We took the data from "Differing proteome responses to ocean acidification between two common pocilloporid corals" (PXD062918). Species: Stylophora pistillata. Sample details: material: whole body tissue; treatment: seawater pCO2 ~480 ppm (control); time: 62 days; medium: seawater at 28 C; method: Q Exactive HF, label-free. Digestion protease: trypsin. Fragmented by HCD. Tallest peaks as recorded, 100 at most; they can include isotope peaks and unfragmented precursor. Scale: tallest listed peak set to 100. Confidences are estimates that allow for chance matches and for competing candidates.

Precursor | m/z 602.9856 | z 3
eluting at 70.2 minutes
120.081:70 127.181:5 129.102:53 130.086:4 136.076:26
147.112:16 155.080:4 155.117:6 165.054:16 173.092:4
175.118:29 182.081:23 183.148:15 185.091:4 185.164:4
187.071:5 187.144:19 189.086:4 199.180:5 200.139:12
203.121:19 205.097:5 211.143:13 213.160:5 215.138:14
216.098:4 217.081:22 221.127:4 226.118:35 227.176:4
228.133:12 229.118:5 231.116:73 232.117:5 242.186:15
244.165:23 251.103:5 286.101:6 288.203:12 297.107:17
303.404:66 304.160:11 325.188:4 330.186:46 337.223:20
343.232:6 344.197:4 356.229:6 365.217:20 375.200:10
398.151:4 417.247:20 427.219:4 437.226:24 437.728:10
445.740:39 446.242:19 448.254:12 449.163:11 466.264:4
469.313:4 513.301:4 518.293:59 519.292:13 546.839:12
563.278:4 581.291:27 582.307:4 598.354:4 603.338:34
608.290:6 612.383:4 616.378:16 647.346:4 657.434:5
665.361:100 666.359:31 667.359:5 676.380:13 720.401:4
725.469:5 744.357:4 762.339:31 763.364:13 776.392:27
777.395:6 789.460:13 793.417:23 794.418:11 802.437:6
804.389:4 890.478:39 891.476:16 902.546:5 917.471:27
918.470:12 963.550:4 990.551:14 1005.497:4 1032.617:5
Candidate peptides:
* LKNIFGEDPQFTIER: 50%
* LKNLFGEDPQFTIER: 50%
Measured neutral mass: 1805.935 Da
Marked peaks (top candidate): y1 (175.12), y2 (304.16), y3 (417.25), y4 (518.29), y5 (665.36), y6 (793.42), y7 (890.48), y7++ (445.74), y8 (1005.50), b2 (242.19), b3 (356.23), b4 (469.31), b5 (616.38), b7 (802.44), b8 (917.47), y5-H2O (647.35), y6-NH3 (776.39), y7-NH3++ (437.23), b10-NH3++ (563.28), int. NIF (375.20), int. FGED (449.16), immonium F (120.08), y7-NH3++ iso1 (437.73), y7++ iso1 (446.24), y4 iso1 (519.29), y5 iso1 (666.36), y5 iso2 (667.36), y6-NH3 iso1 (777.40), y6 iso1 (794.42), y7 iso1 (891.48), b8 iso1 (918.47)